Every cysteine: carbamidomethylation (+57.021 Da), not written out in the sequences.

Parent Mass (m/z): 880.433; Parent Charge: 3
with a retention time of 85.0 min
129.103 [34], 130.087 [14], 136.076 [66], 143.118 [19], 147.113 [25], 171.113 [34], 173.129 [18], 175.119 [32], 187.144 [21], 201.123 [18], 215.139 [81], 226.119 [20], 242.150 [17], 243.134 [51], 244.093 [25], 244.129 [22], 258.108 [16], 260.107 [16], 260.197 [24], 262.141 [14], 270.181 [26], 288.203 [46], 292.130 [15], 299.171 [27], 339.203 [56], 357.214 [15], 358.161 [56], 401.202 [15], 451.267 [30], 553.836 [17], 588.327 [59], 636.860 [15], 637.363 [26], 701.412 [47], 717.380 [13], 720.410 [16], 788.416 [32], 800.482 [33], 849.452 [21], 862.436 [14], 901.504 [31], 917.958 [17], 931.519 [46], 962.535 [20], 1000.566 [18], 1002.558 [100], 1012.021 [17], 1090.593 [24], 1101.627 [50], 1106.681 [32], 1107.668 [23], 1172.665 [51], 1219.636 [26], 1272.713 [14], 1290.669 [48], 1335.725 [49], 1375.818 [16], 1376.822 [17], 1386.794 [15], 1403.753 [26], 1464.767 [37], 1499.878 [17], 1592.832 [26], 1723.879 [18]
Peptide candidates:
#1 LEDAGMGLQMQEYAVAMVLHYLR isolated at M+1 (25%)
#2 LEDAGMGLQ(deam)MQEYAVAMVLHYLR (15%)
Neutral mass: 2638.277 Da (M+1 peak)
Ion assignments, assuming the first: 136.076 [Y immonium], 143.118 [int GL-CO], 171.113 [int GL], 175.119 [y(1)], 215.139 [a(2)], 242.150 [int LQ], 243.134 [b(2)], 244.093 [int DAG], 258.108 [int QE], 260.107 [int QM], 288.203 [y(2)], 299.171 [int GLQ], 358.161 [b(3)], 451.267 [y(3)], 588.327 [y(4)], 701.412 [y(5)], 800.482 [y(6)], 862.436 [y(14)++], 917.958 [y(15)-NH3++], 931.519 [y(7)], 1002.558 [y(8)], 1101.627 [y(9)], 1172.665 [y(10)], 1335.725 [y(11)], 1464.767 [y(12)], 1592.832 [y(13)], 1723.879 [y(14)]

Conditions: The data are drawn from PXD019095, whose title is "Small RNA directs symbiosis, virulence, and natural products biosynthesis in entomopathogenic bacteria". Source species: Photorhabdus laumondii. The digestion used trypsin. Source instrument: Q Exactive.